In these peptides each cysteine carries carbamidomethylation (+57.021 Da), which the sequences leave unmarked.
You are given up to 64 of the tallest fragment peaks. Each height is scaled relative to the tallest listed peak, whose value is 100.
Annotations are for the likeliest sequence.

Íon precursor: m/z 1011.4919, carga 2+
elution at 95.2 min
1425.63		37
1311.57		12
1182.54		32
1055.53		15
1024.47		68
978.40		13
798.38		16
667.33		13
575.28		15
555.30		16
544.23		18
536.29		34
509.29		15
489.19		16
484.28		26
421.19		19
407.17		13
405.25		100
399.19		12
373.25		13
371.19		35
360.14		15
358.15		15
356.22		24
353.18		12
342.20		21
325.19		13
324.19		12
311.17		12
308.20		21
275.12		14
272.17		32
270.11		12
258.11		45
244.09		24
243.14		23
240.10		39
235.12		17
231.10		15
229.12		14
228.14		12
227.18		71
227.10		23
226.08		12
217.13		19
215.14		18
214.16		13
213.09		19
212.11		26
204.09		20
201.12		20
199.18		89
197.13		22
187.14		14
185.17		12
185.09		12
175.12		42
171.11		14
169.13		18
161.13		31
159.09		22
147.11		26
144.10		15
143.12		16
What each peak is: no assignments
Suggested sequence: no confident match
Observed mass: 2020.969 Da

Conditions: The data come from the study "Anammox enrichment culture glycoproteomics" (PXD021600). Organisms in this study: Candidatus Kuenenia stuttgartensis and Candidatus Brocadia sapporoensis. Protease for the digest: trypsin. Measured on Q Exactive (HCD).